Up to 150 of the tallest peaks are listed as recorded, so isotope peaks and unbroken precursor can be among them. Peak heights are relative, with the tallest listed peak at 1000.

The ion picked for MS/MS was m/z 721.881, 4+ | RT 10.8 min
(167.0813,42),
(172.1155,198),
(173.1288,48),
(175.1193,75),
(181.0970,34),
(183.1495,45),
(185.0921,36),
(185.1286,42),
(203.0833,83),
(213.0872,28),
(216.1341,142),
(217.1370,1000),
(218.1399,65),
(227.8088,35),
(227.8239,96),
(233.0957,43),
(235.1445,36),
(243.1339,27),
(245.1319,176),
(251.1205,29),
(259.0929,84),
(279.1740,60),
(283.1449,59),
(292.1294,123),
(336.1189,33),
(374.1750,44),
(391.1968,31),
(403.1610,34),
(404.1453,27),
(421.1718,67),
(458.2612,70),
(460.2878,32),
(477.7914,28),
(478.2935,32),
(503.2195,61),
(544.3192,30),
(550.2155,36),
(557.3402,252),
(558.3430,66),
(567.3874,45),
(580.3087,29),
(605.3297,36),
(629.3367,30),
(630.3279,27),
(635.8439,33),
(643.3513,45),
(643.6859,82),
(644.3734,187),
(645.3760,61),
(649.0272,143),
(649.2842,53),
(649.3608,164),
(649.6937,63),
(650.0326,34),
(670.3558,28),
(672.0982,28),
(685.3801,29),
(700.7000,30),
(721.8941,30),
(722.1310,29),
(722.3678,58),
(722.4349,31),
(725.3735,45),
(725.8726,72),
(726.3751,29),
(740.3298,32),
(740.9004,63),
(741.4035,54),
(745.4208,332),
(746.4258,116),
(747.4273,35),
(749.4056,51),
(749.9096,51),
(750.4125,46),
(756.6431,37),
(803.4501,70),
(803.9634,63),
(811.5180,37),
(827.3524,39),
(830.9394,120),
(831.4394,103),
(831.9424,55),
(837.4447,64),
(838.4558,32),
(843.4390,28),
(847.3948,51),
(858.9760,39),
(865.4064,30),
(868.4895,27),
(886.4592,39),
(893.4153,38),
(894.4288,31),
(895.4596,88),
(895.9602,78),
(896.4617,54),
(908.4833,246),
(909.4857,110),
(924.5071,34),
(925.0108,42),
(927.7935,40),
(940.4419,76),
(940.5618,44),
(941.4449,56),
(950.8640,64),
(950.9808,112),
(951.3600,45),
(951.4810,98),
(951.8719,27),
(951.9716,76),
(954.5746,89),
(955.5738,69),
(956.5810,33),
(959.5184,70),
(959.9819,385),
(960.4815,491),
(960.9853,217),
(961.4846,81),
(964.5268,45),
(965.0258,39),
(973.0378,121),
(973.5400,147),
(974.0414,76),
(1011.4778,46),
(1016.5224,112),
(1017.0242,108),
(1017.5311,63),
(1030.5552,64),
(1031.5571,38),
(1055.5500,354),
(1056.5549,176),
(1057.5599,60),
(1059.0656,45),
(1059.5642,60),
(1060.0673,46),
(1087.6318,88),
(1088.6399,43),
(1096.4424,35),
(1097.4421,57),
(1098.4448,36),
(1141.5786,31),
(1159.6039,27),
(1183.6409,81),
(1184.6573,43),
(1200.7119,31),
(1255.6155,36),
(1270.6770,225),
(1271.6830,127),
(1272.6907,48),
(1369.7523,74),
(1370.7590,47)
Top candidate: ISKEFYGDPNQYNKIFEANRPLLK (confidence 90%)
Formula: C133H202N34O38
Cleavages seen: 12 of 23
Order not fixed by the main ion series: I1-S2, K3-E4, N10-Q11, Y12-K14, A18-K24
Peak assignments: 649.36 is y16^3 13C | 973.54 is y16^2 13C | 649.03 is y16^3 | 973.04 is y16^2 | 895.46 is y22^3 | 1087.63 is y9 | 940.44 is b8 | 974.04 is y16^2 13C2 | 458.26 is b4 | 803.45 is y13^2 | 1030.56 is y17^2 | 649.69 is y16^3 13C2 | 1059.56 is y18^2 13C | 941.44 is b8 13C | 173.13 is a2 | 1060.07 is y18^2 13C2 | 1059.07 is y18^2 | 964.53 is y16-17^2 | 940.56 is y8 | 1088.64 is y9 13C | 925.01 is y15^2 13C | 858.98 is y14-17^2 | 965.03 is y16-17^2 13C | 811.52 is y7 | 605.33 is b5 | 650.03 is y16^3 13C3 | 924.51 is y15^2 | 1200.71 is y10 | 544.32 is y9^2
Likely interfering peptide: DTDRMNYAEVESGIGAYAAK (3+, m/z 721.00): 580.31 is y6 | 750.41 is y8 | 837.44 is y9 | 1096.44 is b9

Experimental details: Protease for the digest: trypsin. Spectra from Orbitrap Exploris 240.